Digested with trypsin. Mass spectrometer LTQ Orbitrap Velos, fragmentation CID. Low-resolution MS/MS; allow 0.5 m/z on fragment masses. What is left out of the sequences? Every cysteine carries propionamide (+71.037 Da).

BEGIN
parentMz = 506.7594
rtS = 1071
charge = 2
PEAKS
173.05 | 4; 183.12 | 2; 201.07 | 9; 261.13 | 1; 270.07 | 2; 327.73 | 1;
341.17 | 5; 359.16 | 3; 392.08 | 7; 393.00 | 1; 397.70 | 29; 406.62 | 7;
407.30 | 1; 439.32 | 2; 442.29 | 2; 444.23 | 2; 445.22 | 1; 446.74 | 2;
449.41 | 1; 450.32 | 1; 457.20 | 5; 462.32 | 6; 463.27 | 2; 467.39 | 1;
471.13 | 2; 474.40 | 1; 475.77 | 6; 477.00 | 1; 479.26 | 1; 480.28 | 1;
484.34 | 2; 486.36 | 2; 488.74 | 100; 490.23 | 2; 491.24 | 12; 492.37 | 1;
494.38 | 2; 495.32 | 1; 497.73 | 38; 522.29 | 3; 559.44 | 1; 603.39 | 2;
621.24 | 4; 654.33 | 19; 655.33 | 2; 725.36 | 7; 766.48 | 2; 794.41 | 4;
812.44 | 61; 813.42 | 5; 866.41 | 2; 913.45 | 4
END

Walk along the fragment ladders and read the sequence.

Taking the precursor at m/z 506.7594 with its charge of 2+, we get a neutral mass of 1011.504 Da.

Starting from water plus a proton (19.018), the y series reads from the C-terminus:
y? 392.08: +373.06 = a stretch of undetermined residues
y? 491.24: +99.16 = V
y? 654.33: +163.09 = Y
y? 725.36: +71.03 = A
y? 812.44: +87.08 = S
y? 913.45: +101.01 = T
Spacing between the final y ion and MH+: 99.06 = V

b ladder from the N-terminus, baseline proton = 1.007:
b2 201.07: +200.06 = maybe A + E, or L/I + S, or T + V; order not shown
b4 359.16: +158.09 = maybe A + S, or G + T; order not shown
b5 522.29: +163.13 = Y
b6 621.24: +98.95 = V
Last b ion to whole peptide (MH+, less water): 373.26 = a stretch of undetermined residues

Sequence with mass gaps: VTSAYV<373.06>.

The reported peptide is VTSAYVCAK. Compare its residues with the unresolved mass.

373.06: C[+71.0371]AK, 373.178 by calculation
Its calculated mass is 1011.506 Da, and the precursor gives 1011.504.

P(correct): 99%
Identified fragments: 392.08 -> y(3), 491.24 -> y(4), 654.33 -> y(5), 725.36 -> y(6), 812.44 -> y(7), 406.62 -> y(7)²⁺, 913.45 -> y(8), 457.20 -> y(8)²⁺, 201.07 -> b(2), 359.16 -> b(4), 522.29 -> b(5), 621.24 -> b(6), 794.41 -> y(7)-H2O, 397.70 -> y(7)-H2O²⁺, 270.07 -> b(3)-H2O, 341.17 -> b(4)-H2O, 173.05 -> a(2), 497.73 -> parent-H2O²⁺, 393.00 -> y(3) iso1, 492.37 -> y(4) iso1, 655.33 -> y(5) iso1, 813.42 -> y(7) iso1